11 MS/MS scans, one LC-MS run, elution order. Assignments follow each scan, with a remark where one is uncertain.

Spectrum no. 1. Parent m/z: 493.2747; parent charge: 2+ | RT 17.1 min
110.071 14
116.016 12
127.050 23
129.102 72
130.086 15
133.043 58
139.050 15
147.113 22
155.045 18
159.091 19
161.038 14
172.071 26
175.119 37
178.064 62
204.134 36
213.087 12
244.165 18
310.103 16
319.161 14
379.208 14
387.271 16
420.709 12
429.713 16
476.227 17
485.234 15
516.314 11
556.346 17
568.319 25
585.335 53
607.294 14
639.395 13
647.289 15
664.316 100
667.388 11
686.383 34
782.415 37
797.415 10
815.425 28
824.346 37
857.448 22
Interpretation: TRAPAAVDGK
Certainty: probable, 85%
Alternatives: none found
Formula: C41H72N14O14
Mass error: -0.4 ppm
Backbone bonds with an ion: 4 of 9
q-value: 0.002
Termini: one end was not made by the enzyme
Fragment assignments: 129.102 (y1-18); 782.415 (b8); 204.134 (y2); 568.319 (b6); 147.113 (y1); 130.086 (y1-17); 319.161 (y3); 639.395 (a7); 667.388 (b7)

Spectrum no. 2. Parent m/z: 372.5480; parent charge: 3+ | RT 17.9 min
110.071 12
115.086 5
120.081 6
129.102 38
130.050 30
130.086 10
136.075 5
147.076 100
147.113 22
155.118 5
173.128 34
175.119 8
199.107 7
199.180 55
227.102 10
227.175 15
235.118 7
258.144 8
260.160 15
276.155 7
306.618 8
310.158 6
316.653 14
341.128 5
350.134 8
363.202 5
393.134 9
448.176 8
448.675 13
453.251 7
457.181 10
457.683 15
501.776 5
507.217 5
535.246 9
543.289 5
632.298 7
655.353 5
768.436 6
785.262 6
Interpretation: LPHLGKH(+57.02)EK
Certainty: outside chance, 30%
Alternatives: LPHLGK(+57.02)HEK, outside chance, 5%
Fragment assignments for the leading candidate: 129.102 (y1-18); 147.113 (y1); 110.071 (imm(H)); 130.086 (y1-17); 258.144 (y2-18); 276.155 (y2); 453.251 (y7^2+); 768.436 (y6); 655.353 (y5); 501.776 (y8^2+)

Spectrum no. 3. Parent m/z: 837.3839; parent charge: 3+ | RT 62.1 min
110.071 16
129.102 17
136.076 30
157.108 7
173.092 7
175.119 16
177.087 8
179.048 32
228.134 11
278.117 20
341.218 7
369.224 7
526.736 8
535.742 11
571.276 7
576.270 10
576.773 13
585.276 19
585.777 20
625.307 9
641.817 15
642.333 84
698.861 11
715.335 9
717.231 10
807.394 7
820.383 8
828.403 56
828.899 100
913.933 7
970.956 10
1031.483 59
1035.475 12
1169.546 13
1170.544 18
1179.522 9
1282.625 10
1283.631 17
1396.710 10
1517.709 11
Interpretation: LGGLVQPHDGQC(+57.02)HLNEANEYTAS
Certainty: probable, 90%
Alternatives: none found
Formula: C105H160N32O38S
Mass error: +0.3 ppm
Backbone bonds with an ion: 6 of 22
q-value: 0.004
Termini: one end was not made by the enzyme
Fragment assignments: 136.076 (imm(Y)); 110.071 (imm(H)); 1035.475 (b19^2+); 228.134 (b3); 970.956 (b18^2+); 177.087 (y2); 913.933 (b17^2+); 341.218 (b4)

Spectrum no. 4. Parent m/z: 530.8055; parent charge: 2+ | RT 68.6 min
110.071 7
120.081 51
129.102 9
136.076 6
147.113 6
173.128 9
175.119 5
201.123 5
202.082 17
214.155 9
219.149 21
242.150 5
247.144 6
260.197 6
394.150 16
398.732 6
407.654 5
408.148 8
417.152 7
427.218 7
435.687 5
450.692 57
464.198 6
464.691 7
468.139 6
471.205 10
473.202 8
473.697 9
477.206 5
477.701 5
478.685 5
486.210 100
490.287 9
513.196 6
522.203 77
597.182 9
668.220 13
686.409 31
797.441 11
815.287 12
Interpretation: VFQPVTELK
Certainty: secure, 99%
Alternatives: none found
Formula: C50H81N11O14
Mass error: +0.0 ppm
Backbone bonds with an ion: 5 of 8
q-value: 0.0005
Termini: one end was not made by the enzyme
Fragment assignments: 120.081 (imm(F)); 686.409 (y6); 219.149 (a2); 797.441 (y7-17); 129.102 (y1-18); 490.287 (y4); 427.218 (int. PVTE); 147.113 (y1); 247.144 (b2); 398.732 (y7-18^2+); 260.197 (y2)

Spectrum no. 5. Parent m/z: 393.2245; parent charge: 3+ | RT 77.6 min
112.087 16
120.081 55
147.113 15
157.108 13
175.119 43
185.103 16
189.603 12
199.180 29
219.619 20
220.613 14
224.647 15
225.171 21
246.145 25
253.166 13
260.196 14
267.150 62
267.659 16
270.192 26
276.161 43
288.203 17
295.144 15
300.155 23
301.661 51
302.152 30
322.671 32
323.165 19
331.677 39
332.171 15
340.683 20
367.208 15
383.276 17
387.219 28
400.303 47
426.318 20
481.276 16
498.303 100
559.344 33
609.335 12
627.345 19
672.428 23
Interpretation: RLLDELQLR with a sodium ion in place of a proton (+21.982 Da) (unlocalised)
Certainty: probable, 90%
Alternatives: none found
Fragment assignments: 498.303 (b4); 175.119 (y1); 387.219 (prec-18^3+); 270.192 (b2); 383.276 (b3); 288.203 (y2); 112.087 (imm(R-17)); 481.276 (b4-17); 332.171 (y5-17^2+); 253.166 (b2-17); 157.108 (y1-18)

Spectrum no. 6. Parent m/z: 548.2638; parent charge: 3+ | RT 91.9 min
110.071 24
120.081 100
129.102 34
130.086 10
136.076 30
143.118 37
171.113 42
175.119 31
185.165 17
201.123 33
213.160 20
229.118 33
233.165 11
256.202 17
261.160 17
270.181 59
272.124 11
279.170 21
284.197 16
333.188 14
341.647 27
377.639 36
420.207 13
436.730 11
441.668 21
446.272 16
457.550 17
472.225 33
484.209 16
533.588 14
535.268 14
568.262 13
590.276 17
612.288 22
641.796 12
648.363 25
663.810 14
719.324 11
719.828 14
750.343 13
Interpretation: VEFPQDQLTTLTGR and a calcium ion in place of two protons (+37.947 Da), position not fixed by the fragments
Certainty: uncertain, 40%
Alternatives: none found
Fragment assignments: 120.081 (imm(F)); 472.225 (y12^3+); 201.123 (a2); 229.118 (b2); 175.119 (y1); 648.363 (y6); 446.272 (y4); 333.188 (y3)

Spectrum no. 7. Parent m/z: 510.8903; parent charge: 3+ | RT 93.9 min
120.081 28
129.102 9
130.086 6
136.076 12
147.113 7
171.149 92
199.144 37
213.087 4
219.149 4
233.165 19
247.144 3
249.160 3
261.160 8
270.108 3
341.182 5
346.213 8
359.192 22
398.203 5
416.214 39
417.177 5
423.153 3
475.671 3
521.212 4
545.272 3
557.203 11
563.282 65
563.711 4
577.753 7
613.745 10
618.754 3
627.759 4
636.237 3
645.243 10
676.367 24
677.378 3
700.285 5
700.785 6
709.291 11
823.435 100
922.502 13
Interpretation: IYANFFPYGDASK with a calcium ion in place of two protons (+37.947 Da) (unlocalised)
Certainty: outside chance, 35%
Alternatives: none found
Fragment assignments: 120.081 (imm(F)); 136.076 (imm(Y)); 709.291 (y12^2+); 129.102 (y1-18); 147.113 (y1); 700.785 (y12-17^2+); 130.086 (y1-17); 700.285 (y12-18^2+); 627.759 (y11^2+); 618.754 (y11-18^2+); 249.160 (a2)

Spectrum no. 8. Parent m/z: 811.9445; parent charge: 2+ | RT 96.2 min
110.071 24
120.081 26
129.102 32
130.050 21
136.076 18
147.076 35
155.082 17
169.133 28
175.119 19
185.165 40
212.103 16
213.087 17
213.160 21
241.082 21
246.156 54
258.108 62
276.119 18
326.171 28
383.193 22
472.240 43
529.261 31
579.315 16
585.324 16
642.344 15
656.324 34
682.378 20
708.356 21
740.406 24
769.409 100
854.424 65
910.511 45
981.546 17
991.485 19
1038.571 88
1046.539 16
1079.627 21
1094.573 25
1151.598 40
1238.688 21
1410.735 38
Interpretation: VLGDSLGAGIVEHLSR
Certainty: secure, 99%
Alternatives: none found
Formula: C70H119N21O23
Mass error: -2.7 ppm
Backbone bonds with an ion: 8 of 15
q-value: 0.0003
Termini: one end was not made by the enzyme
Fragment assignments: 1038.571 (y10); 910.511 (y8); 472.240 (b5); 185.165 (a2); 1410.735 (y14); 740.406 (y6); 110.071 (imm(H)); 1238.688 (y12); 213.160 (b2); 175.119 (y1); 981.546 (y9); 585.324 (b6); 642.344 (b7)

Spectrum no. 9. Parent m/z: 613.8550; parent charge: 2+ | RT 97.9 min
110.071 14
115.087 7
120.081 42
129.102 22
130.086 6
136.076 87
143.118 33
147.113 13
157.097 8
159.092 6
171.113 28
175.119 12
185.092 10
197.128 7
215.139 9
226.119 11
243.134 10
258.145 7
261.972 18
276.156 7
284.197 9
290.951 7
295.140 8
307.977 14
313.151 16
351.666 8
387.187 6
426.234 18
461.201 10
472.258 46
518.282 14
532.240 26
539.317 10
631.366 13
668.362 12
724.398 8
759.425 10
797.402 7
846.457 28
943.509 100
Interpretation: GLIPSQLLEEK
Certainty: secure, 99%
Alternatives: none found
Formula: C55H95N13O18
Mass error: +3.0 ppm
Backbone bonds with an ion: 8 of 10
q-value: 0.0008
Termini: one end was not made by the enzyme
Fragment assignments: 943.509 (y8); 472.258 (y8^2+); 143.118 (a2); 846.457 (y7); 171.113 (b2); 129.102 (y1-18); 426.234 (int. IPSQ); 313.151 (int. PSQ); 518.282 (y4); 631.366 (y5); 147.113 (y1); 668.362 (int. PSQLLE); 185.092 (int. PS); 243.134 (int. LE); 759.425 (y6); 539.317 (int. PSQLL); 215.139 (int. LE-28); 284.197 (b3); 157.097 (int. PS-28); 295.140 (int. PSQ-18); 276.156 (y2); 258.145 (y2-18); 130.086 (y1-17); 387.187 (y3-18)

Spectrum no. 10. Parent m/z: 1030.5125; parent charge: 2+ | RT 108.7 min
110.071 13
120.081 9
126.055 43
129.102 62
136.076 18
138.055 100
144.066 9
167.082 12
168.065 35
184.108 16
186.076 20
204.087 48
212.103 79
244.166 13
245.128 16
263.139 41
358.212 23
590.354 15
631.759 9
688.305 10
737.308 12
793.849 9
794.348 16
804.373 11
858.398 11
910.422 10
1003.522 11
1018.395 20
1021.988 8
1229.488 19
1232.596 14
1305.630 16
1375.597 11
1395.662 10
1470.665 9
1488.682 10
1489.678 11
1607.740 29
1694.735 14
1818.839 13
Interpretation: KIPNPDYFEDNHPFLLT
Certainty: probable, 90%
Alternatives: none found
Formula: C97H138N22O28
Mass error: +2.6 ppm
Backbone bonds with an ion: 5 of 16
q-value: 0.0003
Termini: one end was not made by the enzyme
Fragment assignments: 1607.740 (y13); 136.076 (imm(Y)); 590.354 (y5); 1232.596 (y10); 110.071 (imm(H)); 1818.839 (y15); 804.373 (y13^2+); 1395.662 (y11); 120.081 (imm(F)); 1470.665 (b12); 1021.988 (prec-17^2+)

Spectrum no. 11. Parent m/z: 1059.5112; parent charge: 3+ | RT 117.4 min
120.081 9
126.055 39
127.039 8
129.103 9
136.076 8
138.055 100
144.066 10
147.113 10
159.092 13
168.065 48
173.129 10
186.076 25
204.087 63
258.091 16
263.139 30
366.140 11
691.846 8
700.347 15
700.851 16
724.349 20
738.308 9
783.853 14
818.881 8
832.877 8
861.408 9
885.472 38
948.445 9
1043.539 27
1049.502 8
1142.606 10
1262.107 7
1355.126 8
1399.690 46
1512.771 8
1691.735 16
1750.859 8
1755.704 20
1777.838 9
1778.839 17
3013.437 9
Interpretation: SLGPLGEGSQTWEGSGVLPC(+57.02)VGTPAEQALEK and a sodium ion in place of a proton (+21.982 Da), position not fixed by the fragments
Certainty: uncertain, 40%
Alternatives: none found
Fragment assignments: 1399.690 (y13); 885.472 (y8); 1043.539 (y10); 1778.839 (b18 M+1); 700.851 (y13^2+ M+1); 700.347 (y13^2+); 159.092 (imm(W)); 1142.606 (y11); 147.113 (y1); 173.129 (a2); 1777.838 (b18); 948.445 (b10); 129.103 (y1-18); 1355.126 (y26^2+); 1512.771 (y14)

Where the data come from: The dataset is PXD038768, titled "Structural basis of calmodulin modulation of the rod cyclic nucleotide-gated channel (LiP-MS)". Sampled organism(s): Bos taurus. Limited proteolysis coupled to mass spectrometry (LiP-MS) was used to map structural changes in the rod cyclic nucleotide-gated channel when it binds calmodulin, directly in native bovine rod outer segment membranes. Membrane suspensions were incubated with increasing amounts of calmodulin (0-3 ug) and briefly digested with proteinase K (LiP), or mock-treated with water as trypsin-only controls, in quadruplicates. Sample conditions: material: rod outer segment membranes. The digestion used trypsin. Instrument = Orbitrap Exploris 480; fragmentation = HCD.